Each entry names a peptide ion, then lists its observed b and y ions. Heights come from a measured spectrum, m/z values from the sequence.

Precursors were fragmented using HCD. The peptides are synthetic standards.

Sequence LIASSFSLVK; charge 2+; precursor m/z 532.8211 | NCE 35
147.113 (23) y1 | 227.175 (44) b2 | 246.181 (5) y2 | 297.186 (3) y5++ | 298.213 (6) b3 | 359.265 (7) y3 | 446.297 (7) y4 | 593.366 (5) y5 |
680.398 (9) y6 | 767.430 (19) y7 | 838.467 (100) y8 | 951.551 (10) y9

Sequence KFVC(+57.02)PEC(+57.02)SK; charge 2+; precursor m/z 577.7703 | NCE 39
147.113 (10) y1 | 234.145 (13) y2 | 276.171 (8) b2 | 310.639 (1) y5++ | 375.239 (8) b3 | 390.654 (2) y6++ | 394.175 (52) y3 | 523.218 (11) y4 |
535.270 (7) b4 | 620.271 (100) y5 | 761.365 (3) b6 | 780.302 (37) y6 | 879.370 (20) y7 | 921.396 (1) b7 | 1008.428 (1) b8 | 1026.438 (14) y8

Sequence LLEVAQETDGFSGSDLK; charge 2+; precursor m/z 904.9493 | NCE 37
147.113 (23) y1 | 227.175 (100) b2 | 260.197 (22) y2 | 356.218 (57) b3 | 375.224 (6) y3 | 462.256 (6) y4 | 519.277 (29) y5 | 606.309 (42) y6 |
753.378 (8) y7 | 810.399 (28) y8 | 925.426 (15) y9 | 1026.474 (17) y10 | 1155.516 (12) y11 | 1354.612 (14) y13

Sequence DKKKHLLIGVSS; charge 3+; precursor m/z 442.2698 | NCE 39
106.050 (100) y1 | 193.082 (65) y2 | 244.129 (16) b2 | 319.193 (1) b5++ | 372.224 (3) b3 | 375.735 (9) b6++ | 432.277 (17) b7++ | 488.819 (4) b8++ |
500.319 (3) b4 | 517.329 (21) b9++ | 566.864 (4) b10++ | 637.378 (2) b5 | 750.462 (8) b6 | 863.546 (12) b7 | 976.630 (3) b8 | 1033.652 (5) b9

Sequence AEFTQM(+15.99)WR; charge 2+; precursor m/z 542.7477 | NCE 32
175.119 (17) y1 | 201.087 (100) b2 | 318.650 (7) y4++ | 348.155 (8) b3 | 361.198 (28) y2 | 369.174 (16) y5++ | 442.708 (15) y6++ | 449.203 (4) b4 |
508.234 (35) y3 | 636.292 (66) y4 | 737.340 (85) y5 | 884.408 (84) y6 | 1013.451 (4) y7

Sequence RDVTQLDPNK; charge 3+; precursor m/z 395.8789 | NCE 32
147.113 (16) y1 | 179.608 (3) y3++ | 236.629 (1) b4++ | 261.156 (22) y2 | 272.135 (55) b2 | 358.208 (100) y3 | 371.204 (47) b3 | 472.251 (24) b4 |
473.235 (19) y4 | 586.320 (12) y5 | 600.310 (30) b5 | 713.394 (1) b6 | 714.378 (2) y6

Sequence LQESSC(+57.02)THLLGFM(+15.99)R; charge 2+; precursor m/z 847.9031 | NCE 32
175.119 (19) y1 | 242.150 (100) b2 | 526.244 (58) y4 | 639.328 (53) y5 | 662.810 (23) y11++ | 727.332 (13) y12++ | 752.412 (34) y6 | 791.361 (12) y13++ |
889.471 (31) y7 | 943.394 (22) b8 | 990.519 (24) y8 | 1056.478 (38) b9 | 1150.550 (12) y9 | 1169.562 (15) b10 | 1226.583 (13) b11 | 1237.582 (23) y10 |
1324.614 (21) y11 | 1453.656 (23) y12

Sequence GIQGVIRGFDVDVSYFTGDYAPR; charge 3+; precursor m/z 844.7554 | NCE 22
171.113 (2) b2 | 175.119 (5) y1 | 272.172 (36) y2 | 343.209 (18) y3 | 390.188 (3) y7++ | 463.722 (10) y8++ | 464.772 (2) b9++ | 506.272 (14) y4 |
522.285 (10) b10++ | 545.254 (11) y9++ | 571.819 (12) b11++ | 588.770 (4) y10++ | 621.299 (15) y5 | 629.333 (94) b12++ | 638.304 (3) y11++ | 678.321 (85) y6 |
678.867 (39) b13++ | 722.383 (50) b14++ | 779.368 (100) y7 | 803.915 (15) b15++ | 877.449 (17) b16++ | 926.437 (93) y8 | 927.973 (20) b17++ | 956.484 (5) b18++ |
1013.997 (5) b19++ | 1043.563 (7) b10 | 1089.500 (34) y9 | 1095.529 (4) b20++ | 1117.547 (3) y20++ | 1131.047 (7) b21++ | 1142.632 (7) b11 | 1176.532 (44) y10 |
1257.659 (16) b12 | 1275.600 (6) y11 | 1356.727 (12) b13 | 1390.627 (5) y12 | 1443.759 (9) b14 | 1606.822 (6) b15

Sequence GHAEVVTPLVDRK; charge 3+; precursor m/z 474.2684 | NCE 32
147.113 (17) y1 | 195.088 (24) b2 | 259.158 (2) y4++ | 266.125 (12) b3 | 297.156 (3) b6++ | 303.214 (15) y2 | 315.700 (3) y5++ | 347.680 (8) b7++ |
364.227 (59) y6++ | 395.167 (23) b4 | 414.751 (9) y7++ | 418.241 (17) y3 | 494.236 (73) b5 | 502.282 (6) b10++ | 517.309 (56) y4 | 593.304 (48) b6 |
630.393 (42) y5 | 694.352 (14) b7 | 727.446 (100) y6 | 828.494 (11) y7

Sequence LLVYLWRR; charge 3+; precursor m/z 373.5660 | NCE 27
175.119 (11) y1 | 227.175 (9) b2 | 259.153 (1) y3++ | 315.695 (3) y4++ | 331.220 (1) y2 | 397.227 (18) y5++ | 446.761 (100) y6++ | 503.303 (65) y7++ |
517.299 (3) y3 | 630.383 (3) y4 | 793.447 (3) y5

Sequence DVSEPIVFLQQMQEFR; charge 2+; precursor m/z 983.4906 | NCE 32
175.119 (17) y1 | 215.103 (50) b2 | 302.135 (19) b3 | 322.187 (25) y2 | 431.177 (10) b4 | 451.230 (16) y3 | 528.230 (8) b5 | 540.269 (1) y8++ |
579.289 (20) y4 | 613.803 (1) y9++ | 641.314 (9) b6 | 663.337 (2) y10++ | 710.329 (24) y5 | 740.383 (6) b7 | 768.406 (14) y12++ | 838.388 (30) y6 |
887.451 (2) b8 | 966.446 (56) y7 | 1000.535 (1) b9 | 1079.530 (52) y8 | 1226.599 (100) y9 | 1325.667 (52) y10 | 1387.693 (1) b12 | 1438.751 (8) y11 |
1535.804 (64) y12 | 1664.846 (2) y13 | 1751.879 (2) y14

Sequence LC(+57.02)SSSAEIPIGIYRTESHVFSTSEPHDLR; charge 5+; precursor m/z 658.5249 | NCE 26
175.119 (5) y1 | 270.648 (2) y4++ | 274.122 (49) b2 | 288.203 (23) y2 | 319.174 (25) y5++ | 361.154 (6) b3 | 403.230 (3) y3 | 448.186 (1) b4 |
504.579 (5) y13+++ | 521.252 (4) y9++ | 535.218 (1) b5 | 540.289 (3) y4 | 594.786 (10) y10++ | 606.255 (2) b6 | 633.310 (3) y16+++ | 637.342 (20) y5 |
644.320 (8) y11++ | 687.664 (2) y17+++ | 725.359 (3) y18+++ | 735.298 (11) b7 | 744.366 (17) y19+++ | 766.384 (3) y6 | 782.061 (6) y20+++ | 814.412 (100) y21+++ |
848.382 (3) b8 | 852.106 (15) y22+++ | 853.416 (6) y7 | 889.443 (3) b16++ | 895.121 (12) y23+++ | 918.800 (7) y24+++ | 947.810 (9) y25+++ | 954.464 (3) y8 |
1041.496 (4) y9 | 1058.519 (5) b10 | 1116.046 (2) y19++ | 1188.564 (8) y10 | 1221.114 (4) y21++